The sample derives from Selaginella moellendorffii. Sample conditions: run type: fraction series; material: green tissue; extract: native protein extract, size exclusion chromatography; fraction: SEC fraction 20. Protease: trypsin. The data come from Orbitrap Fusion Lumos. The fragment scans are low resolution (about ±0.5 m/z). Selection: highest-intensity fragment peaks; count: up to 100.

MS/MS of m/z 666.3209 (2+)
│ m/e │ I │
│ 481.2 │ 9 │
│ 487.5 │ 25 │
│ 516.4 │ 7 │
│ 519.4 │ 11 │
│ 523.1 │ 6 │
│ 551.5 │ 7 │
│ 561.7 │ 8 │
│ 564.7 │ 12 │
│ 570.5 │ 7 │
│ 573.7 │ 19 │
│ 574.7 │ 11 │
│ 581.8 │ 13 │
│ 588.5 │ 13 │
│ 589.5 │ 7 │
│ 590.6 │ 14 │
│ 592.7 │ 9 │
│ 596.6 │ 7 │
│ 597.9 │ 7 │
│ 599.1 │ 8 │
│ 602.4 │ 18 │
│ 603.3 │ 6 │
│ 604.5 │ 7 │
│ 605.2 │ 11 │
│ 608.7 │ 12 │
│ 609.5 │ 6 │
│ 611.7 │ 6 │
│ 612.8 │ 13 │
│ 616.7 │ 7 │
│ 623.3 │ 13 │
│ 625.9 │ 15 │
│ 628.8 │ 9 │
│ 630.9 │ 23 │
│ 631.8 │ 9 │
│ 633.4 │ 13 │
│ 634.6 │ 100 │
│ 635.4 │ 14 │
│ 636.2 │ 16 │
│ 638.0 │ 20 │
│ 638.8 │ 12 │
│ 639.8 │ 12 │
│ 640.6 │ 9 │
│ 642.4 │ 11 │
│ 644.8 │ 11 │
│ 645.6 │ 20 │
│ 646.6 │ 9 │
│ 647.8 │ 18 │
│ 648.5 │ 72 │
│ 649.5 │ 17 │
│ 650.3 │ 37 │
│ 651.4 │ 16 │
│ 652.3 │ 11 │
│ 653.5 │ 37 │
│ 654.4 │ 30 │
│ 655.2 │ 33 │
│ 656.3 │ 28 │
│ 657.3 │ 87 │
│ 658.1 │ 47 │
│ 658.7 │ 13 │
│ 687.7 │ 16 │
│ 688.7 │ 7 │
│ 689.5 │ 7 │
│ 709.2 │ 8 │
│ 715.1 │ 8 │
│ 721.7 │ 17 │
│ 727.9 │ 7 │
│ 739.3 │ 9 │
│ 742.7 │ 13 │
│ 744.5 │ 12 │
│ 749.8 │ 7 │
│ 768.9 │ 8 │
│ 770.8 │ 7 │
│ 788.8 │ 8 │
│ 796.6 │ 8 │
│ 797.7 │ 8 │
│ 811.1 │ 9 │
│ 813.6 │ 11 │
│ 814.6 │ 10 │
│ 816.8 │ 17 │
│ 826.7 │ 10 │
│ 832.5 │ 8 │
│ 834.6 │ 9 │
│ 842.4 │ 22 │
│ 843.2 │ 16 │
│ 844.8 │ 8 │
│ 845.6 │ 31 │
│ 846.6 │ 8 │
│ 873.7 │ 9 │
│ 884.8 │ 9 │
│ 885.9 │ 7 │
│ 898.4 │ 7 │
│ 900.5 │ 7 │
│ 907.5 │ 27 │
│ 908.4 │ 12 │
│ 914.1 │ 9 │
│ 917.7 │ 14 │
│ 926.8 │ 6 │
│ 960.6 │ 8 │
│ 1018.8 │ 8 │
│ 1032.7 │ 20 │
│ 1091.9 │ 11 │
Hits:
- DAIDTEVTGPEGK [confident]
Modifications: none
Chemical formula: C55H90N14O24
Error: +1.5 ppm
Share of listed intensity explained: 19%
Bond coverage: 6 of 12
Organism: Selaginella moellendorffii
Order not fixed by the main ion series: D1-I3, G9-K13
Peaks accounted for: 487.5 [y_5], 516.4 [b_5], 570.5 [y_6-H2O], 588.5 [y_6], 645.6 [b_6], 646.6 [b_6 13C], 657.3 [precursor-H2O++], 687.7 [y_7], 688.7 [y_7 13C], 744.5 [b_7], 816.8 [y_8], 845.6 [b_8], 846.6 [b_8 13C], 917.7 [y_9], 1032.7 [y_10]